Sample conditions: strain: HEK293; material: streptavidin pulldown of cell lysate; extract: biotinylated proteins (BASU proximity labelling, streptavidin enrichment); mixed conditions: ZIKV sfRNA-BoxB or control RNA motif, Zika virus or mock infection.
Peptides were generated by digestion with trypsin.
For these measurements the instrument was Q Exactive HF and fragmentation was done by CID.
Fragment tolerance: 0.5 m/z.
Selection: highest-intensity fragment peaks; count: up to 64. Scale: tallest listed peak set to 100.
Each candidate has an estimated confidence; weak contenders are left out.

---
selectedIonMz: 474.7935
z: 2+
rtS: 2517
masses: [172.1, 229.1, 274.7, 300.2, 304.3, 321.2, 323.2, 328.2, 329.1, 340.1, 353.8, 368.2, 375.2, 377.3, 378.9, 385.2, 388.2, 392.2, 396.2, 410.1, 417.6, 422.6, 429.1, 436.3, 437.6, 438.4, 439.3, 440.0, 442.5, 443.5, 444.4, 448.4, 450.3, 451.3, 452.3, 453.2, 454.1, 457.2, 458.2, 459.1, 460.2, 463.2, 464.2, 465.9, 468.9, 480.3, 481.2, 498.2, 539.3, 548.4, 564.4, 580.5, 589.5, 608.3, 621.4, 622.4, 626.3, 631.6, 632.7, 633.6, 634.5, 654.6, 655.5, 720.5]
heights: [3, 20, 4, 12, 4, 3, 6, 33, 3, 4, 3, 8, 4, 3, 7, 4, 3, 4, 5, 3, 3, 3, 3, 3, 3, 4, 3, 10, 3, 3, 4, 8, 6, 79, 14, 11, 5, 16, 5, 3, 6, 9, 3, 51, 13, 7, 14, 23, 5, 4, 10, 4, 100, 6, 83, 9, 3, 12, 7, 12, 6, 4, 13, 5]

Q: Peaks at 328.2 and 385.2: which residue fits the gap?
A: The two peaks differ by 57.0; this matches glycine (G), residue mass 57.0.

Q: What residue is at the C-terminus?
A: K, that is, lysine.

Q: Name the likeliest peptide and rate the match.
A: NGGVGIK(tmtpro)
Reliability: very high

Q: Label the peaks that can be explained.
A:
- b(2), 172.1
- b(3), 229.1
- b(4), 328.2
- b(5)-NH3, 368.2
- b(5), 385.2
- y(1), 451.3
- y(1) iso1, 452.3
- precursor-H2O++, 465.9
- b(6)-H2O, 480.3
- b(6)-NH3, 481.2
- b(6), 498.2
- y(2), 564.4
- y(3), 621.4
- y(3) iso1, 622.4
- y(4), 720.5

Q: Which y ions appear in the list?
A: y1, y2, y3 and y4.